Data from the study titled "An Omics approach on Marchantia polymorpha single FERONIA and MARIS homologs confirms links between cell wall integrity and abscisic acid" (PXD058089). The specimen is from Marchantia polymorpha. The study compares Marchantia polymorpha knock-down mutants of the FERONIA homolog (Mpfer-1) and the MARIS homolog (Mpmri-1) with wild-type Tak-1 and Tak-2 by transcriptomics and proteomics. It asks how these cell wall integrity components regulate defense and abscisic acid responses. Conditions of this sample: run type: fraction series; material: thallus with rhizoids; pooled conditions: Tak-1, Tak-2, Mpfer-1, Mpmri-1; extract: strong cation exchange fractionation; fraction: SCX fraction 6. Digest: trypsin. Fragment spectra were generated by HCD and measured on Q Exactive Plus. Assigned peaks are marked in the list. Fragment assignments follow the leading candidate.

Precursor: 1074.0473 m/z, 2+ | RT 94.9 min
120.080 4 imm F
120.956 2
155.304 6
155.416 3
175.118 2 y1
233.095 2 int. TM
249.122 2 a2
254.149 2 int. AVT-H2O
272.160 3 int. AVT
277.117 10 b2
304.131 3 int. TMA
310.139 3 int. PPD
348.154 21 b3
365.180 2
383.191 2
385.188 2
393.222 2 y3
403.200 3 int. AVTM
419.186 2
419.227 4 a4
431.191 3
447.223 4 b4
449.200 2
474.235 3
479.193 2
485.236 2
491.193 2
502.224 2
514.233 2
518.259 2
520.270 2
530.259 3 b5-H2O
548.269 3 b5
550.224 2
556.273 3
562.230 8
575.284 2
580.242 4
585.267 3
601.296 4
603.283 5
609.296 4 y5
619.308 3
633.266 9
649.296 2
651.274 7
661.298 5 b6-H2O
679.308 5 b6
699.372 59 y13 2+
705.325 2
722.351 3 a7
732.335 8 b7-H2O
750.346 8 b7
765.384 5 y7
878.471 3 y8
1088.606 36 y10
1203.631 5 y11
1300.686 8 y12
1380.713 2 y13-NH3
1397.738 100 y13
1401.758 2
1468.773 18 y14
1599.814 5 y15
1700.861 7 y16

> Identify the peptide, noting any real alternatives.
FEAVTMAPPDPILGVSEAFR
ID confidence: 99%

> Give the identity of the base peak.
m/z 1397.738 is due to y13, that is, the last 13 residues (PPDPILGVSEAFR), charge 1+.

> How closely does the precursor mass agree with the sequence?
The error is +1.5 ppm relative to the theoretical m/z of 1074.0457.

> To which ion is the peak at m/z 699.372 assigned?
Peak m/z 699.372 -> y13 2+: the last 13 residues (PPDPILGVSEAFR), charge 2+.